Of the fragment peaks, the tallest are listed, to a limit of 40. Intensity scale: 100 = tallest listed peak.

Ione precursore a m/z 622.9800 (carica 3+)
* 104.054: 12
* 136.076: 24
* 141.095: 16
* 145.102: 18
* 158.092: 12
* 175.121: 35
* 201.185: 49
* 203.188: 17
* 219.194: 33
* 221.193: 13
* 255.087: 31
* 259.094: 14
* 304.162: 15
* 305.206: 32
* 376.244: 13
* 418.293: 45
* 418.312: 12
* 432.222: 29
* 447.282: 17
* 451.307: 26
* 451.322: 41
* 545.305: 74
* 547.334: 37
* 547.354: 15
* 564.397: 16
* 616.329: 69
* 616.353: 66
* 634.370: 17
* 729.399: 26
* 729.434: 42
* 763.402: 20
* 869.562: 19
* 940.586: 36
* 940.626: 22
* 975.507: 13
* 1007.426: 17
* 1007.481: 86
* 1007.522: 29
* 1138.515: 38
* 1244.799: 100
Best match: [+304.2054]-IESEEDMLALQER
Chance of being right: 0.99
Lower-ranked matches: n/a
Share of listed intensity explained: 44%
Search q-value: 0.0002
Observed mass: 1865.918 Da
Peaks accounted for: 175.12 y1+, 304.16 y2+, 432.22 y3+, 545.31 y4+, 616.35 y5+, 729.43 y6+, 975.51 y8+, 418.29 b1+, 547.33 b2+, 634.37 b3+, 763.40 b4+, 1007.48 b6+, 1138.52 b7+, 158.09 y1-NH3+, 259.09 int(EE), 104.05 Imm-M

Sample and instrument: The biological material was derived from Arachis hypogaea. For digestion, trypsin was used. The instrument in this experiment was TripleTOF 5600.